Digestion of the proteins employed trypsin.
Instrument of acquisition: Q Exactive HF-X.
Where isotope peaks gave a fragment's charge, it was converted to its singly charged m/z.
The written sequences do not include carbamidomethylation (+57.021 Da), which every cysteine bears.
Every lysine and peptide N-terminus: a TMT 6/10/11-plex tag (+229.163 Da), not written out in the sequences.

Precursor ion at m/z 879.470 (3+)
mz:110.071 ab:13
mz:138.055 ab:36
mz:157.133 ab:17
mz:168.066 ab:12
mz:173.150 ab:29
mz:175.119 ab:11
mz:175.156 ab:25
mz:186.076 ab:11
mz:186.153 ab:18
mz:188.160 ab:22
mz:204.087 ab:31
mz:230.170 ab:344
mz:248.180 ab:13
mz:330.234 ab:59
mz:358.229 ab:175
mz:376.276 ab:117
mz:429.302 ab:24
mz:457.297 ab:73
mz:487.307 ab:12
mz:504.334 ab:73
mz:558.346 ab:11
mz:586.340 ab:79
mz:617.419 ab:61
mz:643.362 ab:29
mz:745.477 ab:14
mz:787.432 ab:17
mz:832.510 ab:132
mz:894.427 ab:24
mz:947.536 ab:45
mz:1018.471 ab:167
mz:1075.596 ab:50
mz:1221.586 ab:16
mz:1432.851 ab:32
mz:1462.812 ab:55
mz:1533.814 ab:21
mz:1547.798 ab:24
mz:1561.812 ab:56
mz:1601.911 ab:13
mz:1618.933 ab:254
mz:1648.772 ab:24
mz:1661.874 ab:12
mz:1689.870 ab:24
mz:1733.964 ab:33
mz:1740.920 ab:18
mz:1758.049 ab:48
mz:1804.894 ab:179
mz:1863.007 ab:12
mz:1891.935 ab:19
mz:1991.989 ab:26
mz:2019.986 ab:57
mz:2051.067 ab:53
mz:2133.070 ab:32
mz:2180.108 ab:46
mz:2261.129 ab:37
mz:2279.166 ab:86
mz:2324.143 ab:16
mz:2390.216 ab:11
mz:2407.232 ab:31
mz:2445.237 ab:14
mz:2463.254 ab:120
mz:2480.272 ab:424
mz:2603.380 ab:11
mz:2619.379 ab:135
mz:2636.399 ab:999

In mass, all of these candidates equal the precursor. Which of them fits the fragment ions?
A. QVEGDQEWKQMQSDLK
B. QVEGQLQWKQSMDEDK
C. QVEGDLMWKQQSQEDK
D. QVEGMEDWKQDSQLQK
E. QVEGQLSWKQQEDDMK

Answer: D
b and y ion matches: 9 for A, 9 for B, 9 for C, 26 for D and 9 for E.

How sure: secure, 99%
Annotated peaks:
* 230.170 = tag ion
* 330.234 = a1
* 358.229 = b1
* 376.276 = y1
* 429.302 = a2
* 457.297 = b2
* 487.307 = y2-17
* 504.334 = y2
* 558.346 = a3
* 586.340 = b3
* 617.419 = y3
* 643.362 = b4
* 745.477 = y4
* 787.432 = internal DWKQ
* 832.510 = y5
* 947.536 = y6
* 1018.471 = b7
* 1075.596 = y7
* 1432.851 = y8
* 1533.814 = a9
* 1561.812 = b9
* 1601.911 = y9-17
* 1618.933 = y9
* 1661.874 = a10
* 1689.870 = b10
* 1733.964 = y10
* 1804.894 = b11
* 1863.007 = y11
* 1891.935 = b12
* 1991.989 = a13
* 2019.986 = b13
* 2051.067 = y13
* 2133.070 = b14
* 2180.108 = y14
* 2261.129 = b15
* 2279.166 = y15
* 2636.399 = precursor